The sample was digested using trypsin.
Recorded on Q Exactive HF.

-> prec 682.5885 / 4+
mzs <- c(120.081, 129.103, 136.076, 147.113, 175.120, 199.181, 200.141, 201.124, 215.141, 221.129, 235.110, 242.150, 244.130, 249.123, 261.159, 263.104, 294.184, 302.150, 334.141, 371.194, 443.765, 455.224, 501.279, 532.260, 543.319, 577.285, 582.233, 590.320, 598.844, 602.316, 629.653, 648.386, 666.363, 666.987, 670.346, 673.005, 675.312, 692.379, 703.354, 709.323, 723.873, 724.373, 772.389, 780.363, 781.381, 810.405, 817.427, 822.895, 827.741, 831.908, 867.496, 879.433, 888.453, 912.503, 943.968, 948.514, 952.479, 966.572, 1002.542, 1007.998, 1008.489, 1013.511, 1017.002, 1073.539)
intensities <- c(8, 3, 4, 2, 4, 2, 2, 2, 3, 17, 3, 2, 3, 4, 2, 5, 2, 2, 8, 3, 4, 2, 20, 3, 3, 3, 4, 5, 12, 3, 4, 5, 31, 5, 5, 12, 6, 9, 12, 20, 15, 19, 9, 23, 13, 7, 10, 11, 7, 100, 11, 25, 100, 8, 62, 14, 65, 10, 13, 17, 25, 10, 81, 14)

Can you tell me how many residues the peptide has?
Residue count: 24.

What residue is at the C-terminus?
Arginine (R).

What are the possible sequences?
TFFDALEQLTDDKSDDRLTGANVR - 99%

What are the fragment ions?
120.08 F immonium; 175.12 y1; 215.14 internal LT; 221.13 a2; 235.11 internal FD-CO; 242.15 internal QL; 244.13 internal DK; 249.12 b2; 263.10 internal FD; 334.14 internal FDA; 371.19 internal LEQ; 443.77 y8++; 501.28 y9++; 602.32 y11++; 666.36 y12++; 723.87 y13++; 724.37 y13++ 13C; 772.39 y14-H2O++; 781.38 y14++; 822.90 y15-H2O++; 831.91 y15++; 879.43 y16-H2O++; 888.45 y16++; 943.97 y17-NH3++; 952.48 y17++; 1008.00 y18-H2O++; 1008.49 y18-NH3++; 1017.00 y18++; 1073.54 y19++

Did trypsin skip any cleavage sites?
It contains 2, located after K13 and R17.

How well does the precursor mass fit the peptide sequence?
The m/z should be 682.5860 in theory, so the error is +3.7 ppm.

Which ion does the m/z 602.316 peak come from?
The peak at m/z 602.316 belongs to y11++, i.e. the last 11 residues (SDDRLTGANVR), charge 2+.

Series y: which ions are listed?
y1, y8, y9, y11, y12, y13, y14, y15, y16, y17, y18 and y19.